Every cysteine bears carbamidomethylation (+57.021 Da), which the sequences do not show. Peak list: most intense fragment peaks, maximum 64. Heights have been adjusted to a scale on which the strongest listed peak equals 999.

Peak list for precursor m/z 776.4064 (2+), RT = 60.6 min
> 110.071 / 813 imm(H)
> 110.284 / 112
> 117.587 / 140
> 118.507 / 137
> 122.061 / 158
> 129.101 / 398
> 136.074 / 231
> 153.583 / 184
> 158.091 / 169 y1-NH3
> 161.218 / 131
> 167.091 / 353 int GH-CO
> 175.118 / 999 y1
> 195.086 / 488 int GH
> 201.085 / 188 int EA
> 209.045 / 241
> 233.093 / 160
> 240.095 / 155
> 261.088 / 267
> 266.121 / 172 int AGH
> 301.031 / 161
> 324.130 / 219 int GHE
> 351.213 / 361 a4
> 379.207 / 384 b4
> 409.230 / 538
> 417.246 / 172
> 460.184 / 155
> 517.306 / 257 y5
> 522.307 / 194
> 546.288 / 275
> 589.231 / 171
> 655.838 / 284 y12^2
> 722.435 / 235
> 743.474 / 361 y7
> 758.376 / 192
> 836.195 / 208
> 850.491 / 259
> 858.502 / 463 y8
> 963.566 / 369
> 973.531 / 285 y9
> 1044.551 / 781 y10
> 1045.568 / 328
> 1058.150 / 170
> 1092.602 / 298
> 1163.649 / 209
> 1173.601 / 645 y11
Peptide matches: {"LAGHEADDIIGTLAR": 0.99}
Formula: C66H110N20O23 | Share of listed intensity explained: 54% | Source protein: DNA polymerase I (polA, A0A0K2GIU7) | Protein positions: 104-118 | Taxon: Nitrospira moscoviensis | Order taken from the database: L1-G3, G11-A14
Likely interfering peptide: MEQAEIQSLLPHR [z=2] - 261.088 b2, 409.230 y3, 460.184 b4, 850.491 y7, 963.566 y8, 1163.649 y10

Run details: Species of origin: Nitrospira moscoviensis. The sample: run type: fraction series; strain: M-1; genome: NZ_CP011801.1; material: cells; medium: NOB mineral salts medium with nitrite; setting: membrane bioreactor, steady state; extract: soluble protein fraction, high pH reversed-phase fractionated; fraction: high pH fraction 4. Proteins were cut into peptides with trypsin. The measurements were made on Q Exactive.